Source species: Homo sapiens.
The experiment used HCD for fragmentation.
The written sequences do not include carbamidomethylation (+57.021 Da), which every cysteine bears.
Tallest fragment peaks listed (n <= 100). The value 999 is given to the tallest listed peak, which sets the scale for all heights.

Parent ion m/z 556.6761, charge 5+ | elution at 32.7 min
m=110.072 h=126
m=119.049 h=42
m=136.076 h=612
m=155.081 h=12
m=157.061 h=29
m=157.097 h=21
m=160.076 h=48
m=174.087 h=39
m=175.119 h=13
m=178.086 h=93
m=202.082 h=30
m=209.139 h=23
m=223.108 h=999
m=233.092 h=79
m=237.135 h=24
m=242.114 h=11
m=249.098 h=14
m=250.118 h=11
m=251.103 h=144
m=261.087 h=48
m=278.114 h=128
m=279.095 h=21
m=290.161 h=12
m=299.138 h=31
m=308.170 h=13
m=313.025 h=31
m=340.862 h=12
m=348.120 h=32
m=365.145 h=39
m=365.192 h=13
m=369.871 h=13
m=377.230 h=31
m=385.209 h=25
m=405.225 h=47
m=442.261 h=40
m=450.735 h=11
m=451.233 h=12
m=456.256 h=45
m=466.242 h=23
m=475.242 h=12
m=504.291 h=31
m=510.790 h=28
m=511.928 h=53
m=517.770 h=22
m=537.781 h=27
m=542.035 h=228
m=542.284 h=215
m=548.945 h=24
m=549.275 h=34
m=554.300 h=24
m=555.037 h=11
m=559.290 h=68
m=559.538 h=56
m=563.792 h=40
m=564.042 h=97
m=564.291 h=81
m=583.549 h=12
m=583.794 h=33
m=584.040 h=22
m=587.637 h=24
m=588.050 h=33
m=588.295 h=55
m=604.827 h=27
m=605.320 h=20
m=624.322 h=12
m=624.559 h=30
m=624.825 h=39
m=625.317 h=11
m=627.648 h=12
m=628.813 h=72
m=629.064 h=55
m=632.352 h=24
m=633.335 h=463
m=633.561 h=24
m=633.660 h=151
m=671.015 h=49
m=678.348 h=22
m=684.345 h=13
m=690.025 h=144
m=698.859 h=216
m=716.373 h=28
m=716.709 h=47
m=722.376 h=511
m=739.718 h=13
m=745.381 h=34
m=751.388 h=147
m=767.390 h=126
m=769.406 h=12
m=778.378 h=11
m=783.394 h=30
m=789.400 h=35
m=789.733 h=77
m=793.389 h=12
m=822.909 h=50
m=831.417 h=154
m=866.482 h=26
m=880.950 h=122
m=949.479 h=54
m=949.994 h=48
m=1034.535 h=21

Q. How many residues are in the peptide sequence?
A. The peptide has 25 residues.

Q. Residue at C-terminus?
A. The residue is arginine (R).

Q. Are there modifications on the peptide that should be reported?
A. None to report.

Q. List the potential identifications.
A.
  SYYNSPGLHVQHMGTSHGITRPSPR, 99%

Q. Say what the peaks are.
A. 175.119 is y_1+, 456.256 is y_4+, 442.261 is y_8++, 510.790 is y_9++, 340.862 is y_9+++, 554.300 is y_10++, 369.871 is y_10+++, 604.827 is y_11++, 633.335 is y_12++, 698.859 is y_13++, 466.242 is y_13+++, 767.390 is y_14++, 511.928 is y_14+++, 831.417 is y_15++, 880.950 is y_16++, 587.637 is y_16+++, 949.479 is y_17++, 671.015 is y_18+++, 1034.535 is y_19++, 690.025 is y_19+++, 722.376 is y_20+++, 751.388 is y_21+++, 789.400 is y_22+++, 251.103 is b_2+, 866.482 is y_8-NH3+, 624.825 is y_12-NH3++, 822.909 is y_15-NH3++, 233.092 is b_2-H2O+, 223.108 is a_2+, 155.081 is PG internal, 174.087 is NS-CO internal, 202.082 is NS internal, 209.139 is HV-CO internal, 237.135 is HV internal, 242.114 is SPG internal, 250.118 is YN-CO internal, 278.114 is YN internal, 308.170 is GLH internal, 365.145 is YNS internal, 365.192 is HVQ internal, 405.225 is PGLH internal, 504.291 is PGLHV internal, 632.352 is PGLHVQ internal, 110.072 is H immonium, 136.076 is Y immonium, 789.733 is y_22+++ iso1

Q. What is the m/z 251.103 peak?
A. It is b_2+ at m/z 251.103: the first 2 residues (SY), charge 1+.